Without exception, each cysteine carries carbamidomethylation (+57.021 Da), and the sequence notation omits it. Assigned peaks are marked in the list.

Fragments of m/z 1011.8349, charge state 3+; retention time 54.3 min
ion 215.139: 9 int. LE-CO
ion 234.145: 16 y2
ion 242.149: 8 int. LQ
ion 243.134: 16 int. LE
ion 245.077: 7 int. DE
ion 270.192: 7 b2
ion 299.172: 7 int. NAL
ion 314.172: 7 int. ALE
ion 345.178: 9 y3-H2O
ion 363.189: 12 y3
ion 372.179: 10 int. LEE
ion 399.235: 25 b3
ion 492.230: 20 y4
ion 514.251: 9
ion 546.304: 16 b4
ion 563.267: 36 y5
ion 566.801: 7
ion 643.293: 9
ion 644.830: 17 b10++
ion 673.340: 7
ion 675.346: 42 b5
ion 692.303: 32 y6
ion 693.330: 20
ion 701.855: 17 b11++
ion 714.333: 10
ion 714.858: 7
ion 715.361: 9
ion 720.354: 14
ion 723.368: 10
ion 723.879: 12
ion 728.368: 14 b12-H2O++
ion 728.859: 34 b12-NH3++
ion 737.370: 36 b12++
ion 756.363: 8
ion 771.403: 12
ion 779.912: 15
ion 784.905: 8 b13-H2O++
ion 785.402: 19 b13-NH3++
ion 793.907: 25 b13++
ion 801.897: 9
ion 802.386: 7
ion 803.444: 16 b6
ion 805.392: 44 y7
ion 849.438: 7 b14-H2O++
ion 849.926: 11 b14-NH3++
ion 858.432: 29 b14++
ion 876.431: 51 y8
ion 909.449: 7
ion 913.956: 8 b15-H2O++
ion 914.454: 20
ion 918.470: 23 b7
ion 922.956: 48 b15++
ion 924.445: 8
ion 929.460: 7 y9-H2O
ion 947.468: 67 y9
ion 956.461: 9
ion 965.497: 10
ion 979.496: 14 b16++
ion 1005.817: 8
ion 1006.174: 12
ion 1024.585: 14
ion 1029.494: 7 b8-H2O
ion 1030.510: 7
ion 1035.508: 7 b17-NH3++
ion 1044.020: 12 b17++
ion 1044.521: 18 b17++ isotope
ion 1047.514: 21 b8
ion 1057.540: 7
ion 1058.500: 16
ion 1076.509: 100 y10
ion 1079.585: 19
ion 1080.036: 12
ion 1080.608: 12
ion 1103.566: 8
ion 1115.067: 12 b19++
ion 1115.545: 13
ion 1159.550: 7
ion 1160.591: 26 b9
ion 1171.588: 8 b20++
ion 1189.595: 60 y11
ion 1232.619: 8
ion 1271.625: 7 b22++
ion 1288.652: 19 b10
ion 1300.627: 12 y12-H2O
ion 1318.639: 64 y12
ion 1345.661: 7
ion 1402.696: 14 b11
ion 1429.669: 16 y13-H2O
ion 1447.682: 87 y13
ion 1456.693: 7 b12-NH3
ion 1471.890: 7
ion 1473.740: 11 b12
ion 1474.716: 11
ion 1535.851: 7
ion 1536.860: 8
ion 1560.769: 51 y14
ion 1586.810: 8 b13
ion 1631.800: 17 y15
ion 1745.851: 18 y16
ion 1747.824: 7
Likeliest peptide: RLEFEKDELQNALEEIEAALEAEESK (confidence 0.99)
PTMs: none; Monoisotopic mass: 3032.4826 Da; Cleavages seen: 23 of 25; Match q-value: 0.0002; From protein: Myosin motor domain-containing protein (pdam_00004233, A0A3M6UH47); Order not fixed by the main ion series: R1-L2, S25-K26

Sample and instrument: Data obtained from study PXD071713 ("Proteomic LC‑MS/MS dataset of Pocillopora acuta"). This sample is of Pocillopora acuta origin. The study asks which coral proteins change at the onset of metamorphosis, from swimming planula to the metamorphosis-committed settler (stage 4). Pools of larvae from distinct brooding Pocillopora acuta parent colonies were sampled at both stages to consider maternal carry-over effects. Recorded for this sample: material: whole larvae (pool of 10); time: stage 4 settler. The protein sample was treated with trypsin for digestion. Peptides were fragmented with HCD and the spectra were recorded on Q Exactive HF.